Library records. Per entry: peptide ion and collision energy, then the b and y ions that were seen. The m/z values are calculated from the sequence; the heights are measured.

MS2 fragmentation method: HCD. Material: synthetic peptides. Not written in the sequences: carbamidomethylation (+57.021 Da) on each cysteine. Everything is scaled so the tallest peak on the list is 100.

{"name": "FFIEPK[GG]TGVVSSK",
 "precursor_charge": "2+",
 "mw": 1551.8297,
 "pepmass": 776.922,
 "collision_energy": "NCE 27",
 "msms": [[147.113, 2, "y1"], [234.145, 3, "y2"], [295.144, 57, "b2"], [321.177, 10, "y3"], [408.228, 18, "b3"], [420.245, 5, "y4"], [460.264, 1, "y8++"], [508.790, 63, "y9++"], [537.271, 12, "b4"], [573.312, 4, "y10++"], [576.335, 5, "y6"], [629.854, 14, "y11++"], [677.383, 9, "y7"], [703.388, 4, "y12++"], [876.461, 1, "b6"], [919.521, 3, "y8"], [1016.573, 100, "y9"], [1145.616, 37, "y10"], [1232.667, 2, "b10"], [1258.700, 16, "y11"]]}

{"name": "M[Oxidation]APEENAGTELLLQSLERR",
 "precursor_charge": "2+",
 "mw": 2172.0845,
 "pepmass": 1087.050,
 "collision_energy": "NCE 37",
 "msms": [[175.119, 89, "y1"], [219.080, 11, "b2"], [331.220, 47, "y2"], [564.348, 10, "y9++"], [628.870, 10, "y10++"], [660.379, 12, "y5"], [707.904, 17, "y12++"], [743.423, 34, "y13++"], [800.444, 55, "y14++"], [864.966, 37, "y15++"], [901.521, 14, "y7"], [978.013, 100, "y17++"], [1013.532, 52, "y18++"], [1127.690, 8, "y9"], [1414.801, 9, "y12"]]}

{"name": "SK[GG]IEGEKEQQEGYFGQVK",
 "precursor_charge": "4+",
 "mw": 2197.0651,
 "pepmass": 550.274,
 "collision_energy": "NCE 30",
 "msms": [[147.113, 11, "y1"], [216.134, 3, "y4++"], [246.181, 11, "y2"], [286.656, 5, "b4++"], [289.668, 19, "y5++"], [315.166, 2, "b5++"], [330.177, 28, "b2"], [371.200, 7, "y6++"], [374.240, 4, "y3"], [381.860, 3, "b9+++"], [424.546, 4, "b10+++"], [431.261, 73, "y4"], [443.261, 26, "b3"], [467.560, 2, "b11+++"], [508.256, 3, "b8++"], [572.286, 35, "b9++"], [578.330, 100, "y5"], [629.325, 4, "b5"], [636.315, 23, "b10++"], [656.812, 1, "y11++"], [700.836, 5, "b11++"], [704.352, 1, "y17+++"], [729.347, 21, "b12++"], [741.393, 25, "y6"], [758.368, 8, "b6"], [798.414, 50, "y7"], [810.879, 5, "b13++"], [813.892, 7, "y14++"], [878.413, 3, "y15++"], [927.457, 10, "y8"], [1143.564, 2, "b9"]]}

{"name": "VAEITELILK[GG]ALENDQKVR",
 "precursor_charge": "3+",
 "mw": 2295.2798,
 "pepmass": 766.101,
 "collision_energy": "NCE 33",
 "msms": [[171.113, 77, "b2"], [175.119, 12, "y1"], [274.187, 7, "y2"], [300.155, 80, "b3"], [402.282, 8, "y3"], [413.239, 9, "b4"], [514.287, 10, "b5"], [530.341, 19, "y4"], [536.791, 9, "y9++"], [645.368, 7, "y5"], [657.860, 28, "y10++"], [714.402, 44, "y11++"], [759.411, 29, "y6"], [770.944, 43, "y12++"], [827.486, 45, "y13++"], [888.453, 40, "y7"], [892.007, 39, "y14++"], [942.531, 100, "y15++"], [999.073, 44, "y16++"], [1001.537, 39, "y8"], [1061.591, 7, "b18++"], [1063.594, 47, "y17++"], [1072.575, 75, "y9"], [1099.113, 32, "y18++"], [1314.712, 38, "y10"], [1427.797, 30, "y11"], [1540.881, 6, "y12"]]}

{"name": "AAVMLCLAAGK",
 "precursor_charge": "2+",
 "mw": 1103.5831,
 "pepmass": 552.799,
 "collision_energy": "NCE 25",
 "msms": [[143.081, 18, "b2"], [147.113, 2, "y1"], [204.134, 11, "y2"], [242.150, 43, "b3"], [275.171, 15, "y3"], [346.208, 8, "y4"], [366.707, 5, "y7++"], [373.190, 13, "b4"], [432.228, 14, "y8++"], [459.293, 8, "y5"], [481.762, 35, "y9++"], [486.274, 6, "b5"], [517.280, 1, "y10++"], [619.323, 49, "y6"], [646.305, 2, "b6"], [732.407, 75, "y7"], [759.389, 4, "b7"], [830.426, 5, "b8"], [863.448, 100, "y8"], [901.463, 2, "b9"], [962.516, 26, "y9"], [1033.553, 3, "y10"]]}

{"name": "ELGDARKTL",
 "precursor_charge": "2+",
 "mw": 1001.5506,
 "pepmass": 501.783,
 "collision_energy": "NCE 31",
 "msms": [[132.102, 7, "y1"], [233.150, 9, "y2"], [243.134, 9, "b2"], [294.695, 14, "y5++"], [352.208, 3, "y6++"], [361.245, 2, "y3"], [380.719, 23, "y7++"], [385.711, 2, "b7++"], [436.235, 25, "b8++"], [437.261, 24, "y8++"], [517.346, 4, "y4"], [588.383, 43, "y5"], [642.321, 2, "b6"], [703.410, 10, "y6"], [760.431, 100, "y7"], [770.416, 5, "b7"], [871.463, 6, "b8"], [873.515, 6, "y8"]]}

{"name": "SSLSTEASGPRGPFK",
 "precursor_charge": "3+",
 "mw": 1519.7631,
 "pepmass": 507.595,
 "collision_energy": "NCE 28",
 "msms": [[147.113, 5, "y1"], [175.071, 11, "b2"], [288.155, 2, "b3"], [375.187, 2, "b4"], [423.235, 1, "y8++"], [448.255, 1, "y4"], [458.754, 6, "y9++"], [523.275, 10, "y10++"], [573.799, 31, "y11++"], [617.315, 100, "y12++"], [673.857, 43, "y13++"], [701.409, 2, "y6"], [717.373, 7, "y14++"], [758.431, 4, "y7"], [845.463, 7, "y8"], [916.500, 5, "y9"], [1045.542, 2, "y10"]]}

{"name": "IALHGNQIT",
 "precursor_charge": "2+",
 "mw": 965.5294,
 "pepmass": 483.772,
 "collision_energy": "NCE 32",
 "msms": [[120.066, 26, "y1"], [185.128, 8, "b2"], [233.150, 6, "y2"], [303.672, 4, "b6++"], [367.701, 12, "b7++"], [435.271, 11, "b4"], [492.293, 6, "b5"], [606.336, 24, "b6"], [734.394, 100, "b7"], [782.416, 1, "y7"], [847.478, 7, "b8"], [853.453, 1, "y8"]]}

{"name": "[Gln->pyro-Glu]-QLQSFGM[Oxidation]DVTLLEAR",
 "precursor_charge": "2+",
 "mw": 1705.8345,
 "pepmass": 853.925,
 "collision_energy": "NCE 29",
 "msms": [[175.119, 11, "y1"], [225.123, 10, "b2"], [246.156, 40, "y2"], [353.182, 66, "b3"], [375.199, 56, "y3"], [440.214, 28, "b4"], [488.283, 36, "y4"], [587.282, 7, "b5"], [601.367, 25, "y5"], [634.321, 5, "y11++"], [644.304, 21, "b6"], [677.837, 3, "y12++"], [702.414, 62, "y6"], [741.867, 3, "y13++"], [791.339, 6, "b7"], [801.483, 18, "y7"], [906.366, 6, "b8"], [916.510, 33, "y8"], [1005.435, 5, "b9"], [1063.545, 14, "y9"], [1106.482, 5, "b10"], [1120.567, 100, "y10"], [1267.635, 20, "y11"], [1354.667, 19, "y12"]]}

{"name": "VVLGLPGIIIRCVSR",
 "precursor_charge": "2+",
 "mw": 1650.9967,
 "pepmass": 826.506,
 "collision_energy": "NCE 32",
 "msms": [[175.119, 53, "y1"], [199.144, 44, "b2"], [312.228, 7, "b3"], [369.250, 83, "b4"], [482.334, 21, "b5"], [521.250, 6, "y4"], [585.842, 100, "y10++"], [642.384, 6, "y11++"], [670.895, 8, "y12++"], [727.437, 44, "y13++"], [776.971, 14, "y14++"], [1073.625, 6, "y9"], [1131.761, 4, "b11"], [1170.678, 76, "y10"], [1477.892, 12, "b14"]]}

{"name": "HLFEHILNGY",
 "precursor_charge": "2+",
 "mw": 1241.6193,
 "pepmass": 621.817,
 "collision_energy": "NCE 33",
 "msms": [[182.081, 31, "y1"], [239.103, 12, "y2"], [251.150, 42, "b2"], [332.664, 78, "b5++"], [353.146, 3, "y3"], [389.206, 46, "b6++"], [398.219, 7, "b3"], [445.748, 17, "b7++"], [466.230, 2, "y4"], [502.769, 6, "b8++"], [527.261, 50, "b4"], [531.280, 4, "b9++"], [579.314, 3, "y5"], [664.320, 100, "b5"], [777.404, 33, "b6"], [890.488, 16, "b7"]]}

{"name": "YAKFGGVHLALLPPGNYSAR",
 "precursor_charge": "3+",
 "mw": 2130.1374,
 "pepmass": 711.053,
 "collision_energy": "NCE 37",
 "msms": [[175.119, 8, "y1"], [235.108, 9, "b2"], [333.188, 6, "y3"], [363.203, 3, "b3"], [382.688, 14, "y7++"], [430.724, 40, "b8++"], [431.214, 38, "y8++"], [487.266, 22, "b9++"], [496.251, 4, "y4"], [510.271, 3, "b4"], [522.785, 29, "b10++"], [579.327, 5, "b11++"], [610.294, 3, "y5"], [667.316, 11, "y6"], [723.382, 14, "b7"], [764.369, 41, "y7"], [811.444, 4, "y16++"], [860.441, 9, "b8"], [861.421, 100, "y8"], [973.525, 4, "b9"], [974.505, 13, "y9"], [1044.562, 4, "b10"], [1087.589, 12, "y10"], [1157.647, 6, "b11"], [1158.627, 15, "y11"], [1271.711, 4, "y12"]]}

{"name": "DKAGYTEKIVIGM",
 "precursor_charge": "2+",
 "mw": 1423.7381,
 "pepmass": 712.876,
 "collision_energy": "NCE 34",
 "msms": [[150.058, 83, "y1"], [207.080, 94, "y2"], [244.129, 100, "b2"], [315.166, 75, "b3"], [320.164, 55, "y3"], [372.188, 23, "b4"], [419.232, 7, "y4"], [447.222, 8, "b8++"], [503.764, 70, "b9++"], [535.251, 45, "b5"], [553.298, 49, "b10++"], [609.840, 18, "b11++"], [636.299, 18, "b6"], [638.351, 6, "b12++"], [655.363, 13, "y12++"], [660.411, 13, "y6"], [765.341, 48, "b7"], [789.454, 10, "y7"], [890.502, 21, "y8"], [893.436, 76, "b8"], [1006.520, 59, "b9"], [1053.565, 7, "y9"], [1105.589, 86, "b10"], [1110.586, 13, "y10"], [1181.623, 20, "y11"], [1218.673, 14, "b11"]]}

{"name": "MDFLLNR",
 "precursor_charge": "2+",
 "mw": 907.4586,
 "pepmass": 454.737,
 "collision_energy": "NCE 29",
 "msms": [[175.119, 12, "y1"], [247.075, 53, "b2"], [289.162, 15, "y2"], [331.703, 1, "y5++"], [394.143, 18, "b3"], [402.246, 69, "y3"], [515.330, 56, "y4"], [662.398, 100, "y5"], [777.425, 83, "y6"]]}